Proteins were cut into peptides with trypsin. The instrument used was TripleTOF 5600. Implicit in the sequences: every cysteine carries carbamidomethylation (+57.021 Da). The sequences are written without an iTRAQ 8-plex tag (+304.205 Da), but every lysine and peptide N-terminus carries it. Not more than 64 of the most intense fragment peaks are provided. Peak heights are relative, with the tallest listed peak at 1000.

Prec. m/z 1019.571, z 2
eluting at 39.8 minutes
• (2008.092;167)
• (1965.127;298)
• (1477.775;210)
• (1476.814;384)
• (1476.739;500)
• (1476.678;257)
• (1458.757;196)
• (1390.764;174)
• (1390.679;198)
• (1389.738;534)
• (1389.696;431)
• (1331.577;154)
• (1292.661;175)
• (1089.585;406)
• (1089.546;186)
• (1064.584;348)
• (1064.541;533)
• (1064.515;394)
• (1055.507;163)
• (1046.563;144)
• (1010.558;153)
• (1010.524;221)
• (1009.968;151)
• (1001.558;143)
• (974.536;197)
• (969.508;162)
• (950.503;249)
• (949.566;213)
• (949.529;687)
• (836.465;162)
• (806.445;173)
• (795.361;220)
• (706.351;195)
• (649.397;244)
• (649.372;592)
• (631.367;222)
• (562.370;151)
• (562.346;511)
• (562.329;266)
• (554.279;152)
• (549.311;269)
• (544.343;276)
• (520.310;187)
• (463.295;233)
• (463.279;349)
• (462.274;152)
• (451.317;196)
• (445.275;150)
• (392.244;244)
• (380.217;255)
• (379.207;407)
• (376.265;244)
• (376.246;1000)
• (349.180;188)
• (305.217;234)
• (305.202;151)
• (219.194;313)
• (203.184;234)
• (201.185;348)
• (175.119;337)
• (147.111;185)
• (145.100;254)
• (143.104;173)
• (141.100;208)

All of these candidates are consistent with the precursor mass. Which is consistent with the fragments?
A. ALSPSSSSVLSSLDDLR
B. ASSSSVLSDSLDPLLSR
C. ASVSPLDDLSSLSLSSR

Select C (ASVSPLDDLSSLSLSSR).

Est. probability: 0.99
Labelled peaks: 175.119 is y(1); 349.180 is y(3); 462.274 is y(4); 949.529 is y(9); 1064.541 is y(10); 1292.661 is y(12); 1389.738 is y(13); 1476.739 is y(14); 376.246 is b(1); 463.279 is b(2); 562.346 is b(3); 649.372 is b(4); 974.536 is b(7); 1089.585 is b(8); 1046.563 is y(10)-H2O; 1458.757 is y(14)-H2O; 445.275 is b(2)-H2O; 544.343 is b(3)-H2O; 631.367 is b(4)-H2O; 1010.558 is precursor-H2O++; 554.279 is int PLDDL